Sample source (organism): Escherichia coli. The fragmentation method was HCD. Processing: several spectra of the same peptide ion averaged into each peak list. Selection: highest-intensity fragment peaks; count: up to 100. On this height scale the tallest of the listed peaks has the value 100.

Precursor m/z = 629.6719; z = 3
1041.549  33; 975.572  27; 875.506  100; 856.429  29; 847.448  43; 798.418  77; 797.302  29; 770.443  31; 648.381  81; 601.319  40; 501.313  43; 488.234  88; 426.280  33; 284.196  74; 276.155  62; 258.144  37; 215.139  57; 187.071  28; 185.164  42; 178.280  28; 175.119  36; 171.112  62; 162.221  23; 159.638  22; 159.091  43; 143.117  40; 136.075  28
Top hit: RGLVWGELEFVLPDEK
Conf.: probable
Could also be: none close
Modifications: none | Theoretical neutral mass: 1885.9938 Da | Intensity explained: 34% | Cleavages seen: 6 of 15 | Source protein: DNA helicase IV (helD, P15038) | Location: 50-65
Fragment assignments:
488.23: y4
798.42: b7
276.16: y2
159.09: imm(W)
847.45: y7
601.32: y5
258.14: y2-H2O
426.28: b4